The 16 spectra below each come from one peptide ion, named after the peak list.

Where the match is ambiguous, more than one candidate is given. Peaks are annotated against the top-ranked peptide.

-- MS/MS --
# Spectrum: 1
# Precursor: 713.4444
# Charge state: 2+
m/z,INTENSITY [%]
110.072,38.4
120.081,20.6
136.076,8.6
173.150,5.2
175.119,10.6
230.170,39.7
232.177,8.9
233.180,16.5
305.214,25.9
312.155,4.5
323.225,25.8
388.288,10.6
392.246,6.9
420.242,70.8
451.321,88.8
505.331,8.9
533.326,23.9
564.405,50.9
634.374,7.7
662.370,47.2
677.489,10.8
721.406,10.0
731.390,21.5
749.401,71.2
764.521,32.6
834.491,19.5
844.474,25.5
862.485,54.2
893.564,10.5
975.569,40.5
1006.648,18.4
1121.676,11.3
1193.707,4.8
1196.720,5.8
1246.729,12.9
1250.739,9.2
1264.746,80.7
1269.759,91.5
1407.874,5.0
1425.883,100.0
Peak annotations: intact tag 305.214; a1 392.246; b1 420.242; y1 451.321; a2 505.331; b2 533.326; y2 564.405; a3 634.374; b3 662.370; y3 677.489; a4 721.406; b4-18 731.390; b4 749.401; y4 764.521; a5 834.491; b5-18 844.474; b5 862.485; y5 893.564; b6 975.569; y6 1006.648; precursor 1425.883
ID: (+304.21)-DLESIIK(+304.21)
Chance of being right: 99%
Bonds covered: 6 of 6
Measured neutral mass: 1424.874 Da

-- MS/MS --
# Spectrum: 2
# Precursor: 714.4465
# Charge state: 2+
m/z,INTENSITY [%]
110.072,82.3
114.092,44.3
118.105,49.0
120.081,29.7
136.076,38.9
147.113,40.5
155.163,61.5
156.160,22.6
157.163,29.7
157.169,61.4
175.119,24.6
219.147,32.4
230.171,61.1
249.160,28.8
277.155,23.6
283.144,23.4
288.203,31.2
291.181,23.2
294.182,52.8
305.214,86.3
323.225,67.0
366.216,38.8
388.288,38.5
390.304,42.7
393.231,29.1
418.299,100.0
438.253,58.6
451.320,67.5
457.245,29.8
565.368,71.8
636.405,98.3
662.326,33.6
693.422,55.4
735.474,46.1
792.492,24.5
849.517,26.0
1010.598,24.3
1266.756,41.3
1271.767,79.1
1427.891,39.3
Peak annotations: immonium F 120.081; intact tag 305.214; a1 390.304; b1 418.299; y1 451.320; b2 565.368; b3 636.405; y3 693.422; b4 735.474; y4 792.492; b5 849.517; y6 1010.598; precursor 1427.891
ID: (+304.21)-LFAVNQK(+304.21)
Chance of being right: 99%
Bonds covered: 6 of 6
Measured neutral mass: 1426.878 Da

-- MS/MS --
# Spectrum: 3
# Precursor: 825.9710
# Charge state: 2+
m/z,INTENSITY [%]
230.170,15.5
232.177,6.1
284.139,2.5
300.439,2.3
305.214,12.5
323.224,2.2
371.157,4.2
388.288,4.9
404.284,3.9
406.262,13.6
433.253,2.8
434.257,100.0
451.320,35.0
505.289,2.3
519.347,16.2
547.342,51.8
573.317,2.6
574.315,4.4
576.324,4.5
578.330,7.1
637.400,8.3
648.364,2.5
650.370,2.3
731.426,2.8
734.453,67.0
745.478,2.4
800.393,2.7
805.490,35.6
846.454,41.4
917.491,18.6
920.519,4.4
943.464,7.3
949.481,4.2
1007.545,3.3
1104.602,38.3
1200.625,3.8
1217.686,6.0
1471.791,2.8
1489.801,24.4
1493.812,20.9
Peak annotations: internal PW 284.139; intact tag 305.214; internal PSDA 371.157; a1 406.262; b1 434.257; y1 451.320; a2 519.347; b2 547.342; y2 637.400; b4 731.426; y3 734.453; y4 805.490; b5 846.454; b6 917.491; y5 920.519; y6 1007.545; y7 1104.602; b8 1200.625; y8 1217.686
ID: (+304.21)-EIPSDAPWK(+304.21)
Chance of being right: 99%
Bonds covered: 8 of 8
Measured neutral mass: 1649.927 Da

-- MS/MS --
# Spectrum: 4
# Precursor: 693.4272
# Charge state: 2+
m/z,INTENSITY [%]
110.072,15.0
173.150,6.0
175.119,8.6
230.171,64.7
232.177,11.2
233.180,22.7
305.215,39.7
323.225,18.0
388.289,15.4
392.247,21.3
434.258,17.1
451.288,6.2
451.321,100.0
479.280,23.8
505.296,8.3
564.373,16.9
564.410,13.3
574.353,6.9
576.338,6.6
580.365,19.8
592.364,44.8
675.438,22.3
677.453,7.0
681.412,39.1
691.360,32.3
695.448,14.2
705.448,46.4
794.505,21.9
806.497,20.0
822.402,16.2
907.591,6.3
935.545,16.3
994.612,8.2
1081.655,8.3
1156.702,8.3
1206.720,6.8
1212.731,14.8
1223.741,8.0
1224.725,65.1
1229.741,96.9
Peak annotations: intact tag 305.215; b1 392.247; a2 451.288; y1 451.321; b2 479.280; a3 564.373; b3-18 574.353; y2 580.365; b3 592.364; a4 677.453; y3 681.412; b4 705.448; b5 806.497; b6 935.545; y6 994.612
ID: (+304.21)-SSLLTEK(+304.21)
Chance of being right: 99%
Bonds covered: 6 of 6
Measured neutral mass: 1384.840 Da

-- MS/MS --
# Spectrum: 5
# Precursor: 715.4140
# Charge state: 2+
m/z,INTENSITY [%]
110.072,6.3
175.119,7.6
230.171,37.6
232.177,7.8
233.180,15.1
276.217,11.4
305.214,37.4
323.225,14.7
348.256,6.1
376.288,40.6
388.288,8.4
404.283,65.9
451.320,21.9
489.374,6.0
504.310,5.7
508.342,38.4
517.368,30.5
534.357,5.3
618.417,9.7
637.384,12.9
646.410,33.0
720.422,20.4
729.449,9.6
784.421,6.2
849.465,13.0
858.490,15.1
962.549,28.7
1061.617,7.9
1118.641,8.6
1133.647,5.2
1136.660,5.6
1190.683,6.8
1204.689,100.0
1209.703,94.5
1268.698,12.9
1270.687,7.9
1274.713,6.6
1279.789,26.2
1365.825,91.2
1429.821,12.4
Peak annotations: intact tag 305.214; a1 376.288; b1 404.283; y1 451.320; a2 489.374; y2 508.342; b2 517.368; a3 618.417; y3 637.384; b3 646.410; y4-64 720.422; b4-64 729.449; y4 784.421; y5-64 849.465; b5-64 858.490; y6-64 962.549; precursor 1429.821
ID: (+304.21)-VLEM(+15.99)EGK(+304.21)
Chance of being right: 99%
Bonds covered: 6 of 6
Measured neutral mass: 1428.813 Da

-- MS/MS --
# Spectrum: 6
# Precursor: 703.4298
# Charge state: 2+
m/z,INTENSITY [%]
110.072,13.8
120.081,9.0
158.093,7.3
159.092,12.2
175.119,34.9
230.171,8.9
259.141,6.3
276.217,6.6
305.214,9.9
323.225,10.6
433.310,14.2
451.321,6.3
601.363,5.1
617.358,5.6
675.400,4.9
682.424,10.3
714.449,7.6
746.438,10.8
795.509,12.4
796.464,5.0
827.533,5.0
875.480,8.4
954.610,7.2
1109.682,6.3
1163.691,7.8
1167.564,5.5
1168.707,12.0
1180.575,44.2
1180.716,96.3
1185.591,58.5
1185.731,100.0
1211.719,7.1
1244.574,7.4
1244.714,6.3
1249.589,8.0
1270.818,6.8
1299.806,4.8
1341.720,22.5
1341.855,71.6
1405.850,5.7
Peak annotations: y1-17 158.093; y1 175.119; intact tag 305.214; b3-64 601.363; b4-64 714.449; b5-64 827.533; y8 954.610; precursor 1405.850
ID: (+304.21)-M(+15.99)VNLLQIVR
Chance of being right: 90%
Bonds covered: 2 of 8
Measured neutral mass: 1404.845 Da

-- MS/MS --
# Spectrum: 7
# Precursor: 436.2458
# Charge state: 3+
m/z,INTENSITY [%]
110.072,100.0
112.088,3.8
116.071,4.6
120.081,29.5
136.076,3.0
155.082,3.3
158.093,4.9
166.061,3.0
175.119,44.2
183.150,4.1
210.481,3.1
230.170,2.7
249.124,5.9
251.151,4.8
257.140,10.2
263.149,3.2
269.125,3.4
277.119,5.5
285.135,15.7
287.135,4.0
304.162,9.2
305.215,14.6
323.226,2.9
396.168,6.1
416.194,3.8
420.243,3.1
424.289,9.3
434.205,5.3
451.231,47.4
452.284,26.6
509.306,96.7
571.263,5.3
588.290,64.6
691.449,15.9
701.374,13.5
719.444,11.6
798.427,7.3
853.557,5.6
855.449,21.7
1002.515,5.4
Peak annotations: immonium H 110.072; immonium R-17 112.088; immonium F 120.081; internal GP 155.082; y1-17 158.093; y1 175.119; internal FE-28 249.124; internal LH 251.151; internal HF-28 257.140; internal FE 277.119; internal HF 285.135; y2-17 287.135; y2 304.162; intact tag 305.215; a1 424.289; y3-17 434.205; y3 451.231; b1 452.284; b2 509.306; y4-17 571.263; y4 588.290; a4 691.449; y5 701.374; b4 719.444; y6 798.427; y7 855.449
ID: (+304.21)-FGPLHFER
Chance of being right: 99%
Bonds covered: 7 of 7
Measured neutral mass: 1305.716 Da

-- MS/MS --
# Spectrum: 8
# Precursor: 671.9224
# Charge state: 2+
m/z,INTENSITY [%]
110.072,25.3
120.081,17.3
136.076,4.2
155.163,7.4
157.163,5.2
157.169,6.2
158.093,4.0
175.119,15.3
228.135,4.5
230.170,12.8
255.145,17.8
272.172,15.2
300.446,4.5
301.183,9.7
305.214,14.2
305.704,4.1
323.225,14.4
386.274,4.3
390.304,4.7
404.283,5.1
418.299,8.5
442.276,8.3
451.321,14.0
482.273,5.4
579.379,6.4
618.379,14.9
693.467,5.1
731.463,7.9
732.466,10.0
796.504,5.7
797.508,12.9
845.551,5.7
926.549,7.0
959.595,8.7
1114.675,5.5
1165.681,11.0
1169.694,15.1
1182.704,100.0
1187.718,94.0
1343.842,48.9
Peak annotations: y1-17 158.093; y1 175.119; y2-17 255.145; y2 272.172; intact tag 305.214; a1 390.304; b1 418.299; y4-17 482.273; b3 618.379; b4 731.463; y7 796.504
ID: (+304.21)-IEALLNLPR
Chance of being right: 99%
Bonds covered: 6 of 8
Measured neutral mass: 1341.830 Da

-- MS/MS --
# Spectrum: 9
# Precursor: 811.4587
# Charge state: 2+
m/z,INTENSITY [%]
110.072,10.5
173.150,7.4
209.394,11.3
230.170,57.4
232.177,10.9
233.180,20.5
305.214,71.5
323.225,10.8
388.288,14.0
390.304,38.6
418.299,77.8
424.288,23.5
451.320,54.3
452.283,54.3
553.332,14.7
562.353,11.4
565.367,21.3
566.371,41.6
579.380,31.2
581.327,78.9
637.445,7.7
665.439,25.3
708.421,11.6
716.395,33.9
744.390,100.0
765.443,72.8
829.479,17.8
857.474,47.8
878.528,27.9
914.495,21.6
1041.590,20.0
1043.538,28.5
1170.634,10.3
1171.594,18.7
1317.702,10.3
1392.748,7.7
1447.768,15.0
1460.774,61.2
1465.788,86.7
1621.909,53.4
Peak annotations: intact tag 305.214; a1 424.288; y1 451.320; b1 452.283; a2 553.332; y2-17 562.353; y2 579.380; b2 581.327; y3 708.421; a3 716.395; b3 744.390; y4 765.443; a4 829.479; b4 857.474; y5 878.528; b5 914.495; y6 1041.590; b6 1043.538; y7 1170.634; b7 1171.594; precursor 1621.909
ID: (+304.21)-FEYIGEQK(+304.21)
Chance of being right: 99%
Bonds covered: 7 of 7
Measured neutral mass: 1620.903 Da

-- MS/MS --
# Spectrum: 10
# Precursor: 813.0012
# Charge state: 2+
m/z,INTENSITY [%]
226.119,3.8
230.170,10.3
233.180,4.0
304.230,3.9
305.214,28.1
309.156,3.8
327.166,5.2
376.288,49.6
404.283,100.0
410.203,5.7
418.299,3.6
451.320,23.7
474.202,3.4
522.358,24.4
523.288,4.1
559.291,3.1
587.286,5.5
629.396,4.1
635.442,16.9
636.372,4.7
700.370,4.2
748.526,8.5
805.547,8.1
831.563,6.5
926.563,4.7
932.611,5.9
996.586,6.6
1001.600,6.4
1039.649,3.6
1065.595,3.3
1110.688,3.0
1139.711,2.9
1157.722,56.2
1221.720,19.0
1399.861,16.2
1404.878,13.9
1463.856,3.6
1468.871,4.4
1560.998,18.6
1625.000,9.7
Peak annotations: internal PGA 226.119; intact tag 305.214; internal PGAT 327.166; a1 376.288; b1 404.283; y1 451.320; internal PGATM(+15.99) 474.202; y2 522.358; internal PGATM(+15.99)L 587.286; b4 629.396; y3 635.442; y4 748.526; y5-64 831.563; b7-64 926.563; y6-64 932.611; b8-64 1039.649; b9-64 1110.688; y9-64 1157.722; y9 1221.720; precursor 1625.000
ID: (+304.21)-VPGATM(+15.99)LLAK(+304.21)
Chance of being right: 99%
Bonds covered: 6 of 9
Measured neutral mass: 1623.988 Da

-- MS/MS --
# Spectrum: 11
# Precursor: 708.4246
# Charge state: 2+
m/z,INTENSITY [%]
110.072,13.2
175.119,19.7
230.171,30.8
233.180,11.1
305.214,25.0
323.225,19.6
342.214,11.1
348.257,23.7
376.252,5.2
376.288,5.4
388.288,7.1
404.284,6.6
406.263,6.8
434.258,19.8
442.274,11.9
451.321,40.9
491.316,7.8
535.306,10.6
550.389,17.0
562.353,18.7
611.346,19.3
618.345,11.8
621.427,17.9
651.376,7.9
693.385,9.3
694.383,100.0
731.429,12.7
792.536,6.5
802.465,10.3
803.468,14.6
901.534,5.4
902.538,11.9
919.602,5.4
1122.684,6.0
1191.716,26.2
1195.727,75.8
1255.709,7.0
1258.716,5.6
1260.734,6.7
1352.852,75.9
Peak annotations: intact tag 305.214; a1 406.263; b1 434.258; y1 451.321; b2 535.306; y2 550.389; b3-64 618.345; y3 621.427; b4-64 731.429; b5-64 802.465; b6-64 901.534
ID: (+304.21)-ETM(+15.99)LAVK(+304.21)
Chance of being right: 98%
Bonds covered: 5 of 6
Measured neutral mass: 1414.835 Da

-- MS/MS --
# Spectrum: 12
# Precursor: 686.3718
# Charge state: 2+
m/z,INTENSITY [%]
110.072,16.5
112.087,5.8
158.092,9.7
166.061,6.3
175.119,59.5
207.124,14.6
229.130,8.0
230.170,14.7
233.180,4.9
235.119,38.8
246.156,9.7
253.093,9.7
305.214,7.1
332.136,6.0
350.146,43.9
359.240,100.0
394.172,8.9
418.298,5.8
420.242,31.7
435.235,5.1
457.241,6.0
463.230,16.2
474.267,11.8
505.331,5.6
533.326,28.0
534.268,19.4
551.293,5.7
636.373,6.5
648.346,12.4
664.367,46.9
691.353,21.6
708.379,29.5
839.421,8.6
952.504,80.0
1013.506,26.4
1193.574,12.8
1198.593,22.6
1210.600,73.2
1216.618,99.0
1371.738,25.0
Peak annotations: immonium H 110.072; immonium R-17 112.087; y1-17 158.092; y1 175.119; internal PH-28 207.124; y2-17 229.130; internal PH 235.119; y2 246.156; internal HD 253.093; intact tag 305.214; internal PHD 350.146; y3 359.240; b1 420.242; y4-17 457.241; internal PHDL 463.230; y4 474.267; a2 505.331; b2 533.326; internal PHDLA 534.268; a3 636.373; b3 664.367; y6-17 691.353; y6 708.379; y7 839.421; y8 952.504; b6 1013.506; precursor 1371.738
ID: (+304.21)-DLMPHDLAR
Chance of being right: 99%
Bonds covered: 7 of 8
Measured neutral mass: 1370.729 Da

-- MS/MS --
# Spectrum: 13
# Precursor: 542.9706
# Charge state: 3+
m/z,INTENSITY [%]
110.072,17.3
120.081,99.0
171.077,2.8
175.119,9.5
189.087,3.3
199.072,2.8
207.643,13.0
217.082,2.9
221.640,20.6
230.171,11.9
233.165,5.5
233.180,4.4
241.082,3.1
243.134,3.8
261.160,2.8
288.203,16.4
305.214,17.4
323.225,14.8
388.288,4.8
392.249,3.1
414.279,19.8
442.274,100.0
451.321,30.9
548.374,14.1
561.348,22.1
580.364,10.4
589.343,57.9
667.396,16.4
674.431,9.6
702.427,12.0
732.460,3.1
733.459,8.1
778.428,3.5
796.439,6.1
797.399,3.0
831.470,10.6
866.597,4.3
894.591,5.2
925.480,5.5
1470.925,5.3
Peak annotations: immonium H 110.072; immonium F 120.081; internal ES-28 189.087; internal ES-18 199.072; internal ES 217.082; b1(2+) 221.640; internal FL-28 233.165; internal LE 243.134; internal FL 261.160; intact tag 305.214; a1 414.279; b1 442.274; y1 451.321; a2 561.348; y2 580.364; b2 589.343; y3 667.396; a3 674.431; b3 702.427; y4-18 778.428; y4 796.439; b4 831.470; y5 925.480
ID: (+304.21)-HFLEESEK(+304.21)
Chance of being right: 99%
Bonds covered: 7 of 7
Measured neutral mass: 1625.890 Da

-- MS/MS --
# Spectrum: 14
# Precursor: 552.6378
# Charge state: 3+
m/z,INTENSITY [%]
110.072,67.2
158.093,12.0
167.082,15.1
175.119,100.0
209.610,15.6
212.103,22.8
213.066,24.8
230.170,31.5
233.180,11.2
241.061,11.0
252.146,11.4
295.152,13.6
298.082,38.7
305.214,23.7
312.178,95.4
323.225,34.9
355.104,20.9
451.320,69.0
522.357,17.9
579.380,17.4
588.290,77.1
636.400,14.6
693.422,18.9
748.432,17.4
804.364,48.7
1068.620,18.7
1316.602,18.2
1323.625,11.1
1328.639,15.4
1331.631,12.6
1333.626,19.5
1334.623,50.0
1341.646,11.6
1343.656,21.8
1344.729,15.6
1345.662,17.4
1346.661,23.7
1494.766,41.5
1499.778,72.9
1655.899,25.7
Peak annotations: immonium H 110.072; y1-17 158.093; y1 175.119; y2-17 295.152; intact tag 305.214; y2 312.178; y4 588.290; y6 804.364; b4 1068.620; b6 1344.729; precursor 1655.899
ID: (+304.21)-K(+304.21)DTDFEHR
Chance of being right: 99%
Bonds covered: 4 of 7
Measured neutral mass: 1654.892 Da

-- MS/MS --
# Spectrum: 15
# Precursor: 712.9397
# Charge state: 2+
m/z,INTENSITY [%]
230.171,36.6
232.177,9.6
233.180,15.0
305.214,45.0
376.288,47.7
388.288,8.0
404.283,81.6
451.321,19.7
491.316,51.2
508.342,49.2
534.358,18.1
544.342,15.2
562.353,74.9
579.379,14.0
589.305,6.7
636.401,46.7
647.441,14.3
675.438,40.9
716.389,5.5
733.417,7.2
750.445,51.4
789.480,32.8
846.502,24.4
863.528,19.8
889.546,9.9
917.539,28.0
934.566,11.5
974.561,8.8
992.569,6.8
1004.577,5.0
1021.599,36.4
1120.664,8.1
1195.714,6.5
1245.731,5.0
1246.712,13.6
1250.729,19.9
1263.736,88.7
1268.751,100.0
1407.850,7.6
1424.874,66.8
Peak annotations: intact tag 305.214; a1 376.288; b1 404.283; y1 451.321; b2 491.316; y2 508.342; a3 534.358; b3-18 544.342; b3 562.353; y3 579.379; y4 636.401; a4 647.441; b4 675.438; y5-17 733.417; y5 750.445; b5 789.480; b6 846.502; y6 863.528; a7 889.546; b7 917.539; y7 934.566; b8 974.561; y8-17 1004.577; y8 1021.599; precursor 1424.874
ID: (+304.21)-VSAINGAGK(+304.21)
Chance of being right: 99%
Bonds covered: 8 of 8
Measured neutral mass: 1423.865 Da

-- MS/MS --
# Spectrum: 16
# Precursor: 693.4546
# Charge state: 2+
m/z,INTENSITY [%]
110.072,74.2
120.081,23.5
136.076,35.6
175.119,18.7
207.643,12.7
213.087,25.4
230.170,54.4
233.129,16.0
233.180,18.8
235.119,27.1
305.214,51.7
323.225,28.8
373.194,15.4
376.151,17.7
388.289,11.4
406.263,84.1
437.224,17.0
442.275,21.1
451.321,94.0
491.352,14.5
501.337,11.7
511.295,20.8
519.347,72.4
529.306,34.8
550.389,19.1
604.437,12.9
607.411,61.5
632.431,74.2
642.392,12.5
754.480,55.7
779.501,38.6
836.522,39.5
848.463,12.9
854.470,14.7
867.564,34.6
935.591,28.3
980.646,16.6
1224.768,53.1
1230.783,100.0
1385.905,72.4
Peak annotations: immonium F 120.081; intact tag 305.214; b1 406.263; y1 451.321; a2 491.352; b2-18 501.337; b2 519.347; y2 550.389; a3 604.437; y3 607.411; b3 632.431; y4 754.480; b4 779.501; b5 836.522; y5 867.564; b6 935.591; y6 980.646; precursor 1385.905
ID: (+304.21)-TILFGVK(+304.21)
Chance of being right: 99%
Bonds covered: 6 of 6
Measured neutral mass: 1384.895 Da

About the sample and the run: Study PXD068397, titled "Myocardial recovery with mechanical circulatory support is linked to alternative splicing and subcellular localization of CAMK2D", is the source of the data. The sample comes from Homo sapiens. Enzyme used for proteolysis: trypsin. Spectra were acquired on Q Exactive HF-X. Multiply charged fragments may be listed at their singly charged m/z, since the data were charge-deconvoluted.